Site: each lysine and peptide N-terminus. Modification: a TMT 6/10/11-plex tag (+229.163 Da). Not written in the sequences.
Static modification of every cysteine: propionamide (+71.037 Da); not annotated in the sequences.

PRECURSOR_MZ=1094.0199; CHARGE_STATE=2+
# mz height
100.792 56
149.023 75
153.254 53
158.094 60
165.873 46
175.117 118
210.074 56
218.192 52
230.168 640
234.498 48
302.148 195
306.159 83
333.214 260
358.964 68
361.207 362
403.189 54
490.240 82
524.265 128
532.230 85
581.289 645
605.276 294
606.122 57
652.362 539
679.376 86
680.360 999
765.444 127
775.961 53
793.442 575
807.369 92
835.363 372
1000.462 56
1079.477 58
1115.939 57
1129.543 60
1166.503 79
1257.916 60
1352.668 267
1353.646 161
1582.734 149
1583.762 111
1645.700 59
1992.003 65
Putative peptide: MEDTEPFSAELLSAMMR
Reliability: high
Alternatives: none
Modified residues: only the fixed ones
Bond coverage: 8 of 16
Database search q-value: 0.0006
Protein match: Guanine nucleotide-binding protein G(o) subunit alpha (Gnao1, P18872)
Location: 114-130
Taxon: Mus musculus
Precursor neutral mass: 2186.025 Da
Order not fixed by the main ion series: T4-E5, P6-F7, A9-M15
Matched peaks: 158.094 = y1-NH3, 175.117 = y1, 230.168 = intact tag, 306.159 = y2, 333.214 = a1, 361.207 = b1, 490.240 = b2, 605.276 = b3, 807.369 = a5, 835.363 = b5, 1079.477 = b7, 1166.503 = b8, 1352.668 = y12, 1582.734 = y14

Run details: Source species: Mus musculus. Myelin purified from brain by sucrose gradient; acetone precipitation, DTT reduction, acrylamide alkylation, trypsin digestion, TMTsixplex labelling, OFFGEL fractionation (12 fractions), StageTip desalting; Easy-nLC C18 60 min gradient, Orbitrap Velos HCD top10. The sample: material: brain myelin; mixed conditions: wild type and FA2H knockout at 6, 13 and 17 months. enzyme=trypsin. Spectrometer: LTQ Orbitrap Velos. Processing: isotope clusters collapsed and converted to charge 1; other peaks left as measured.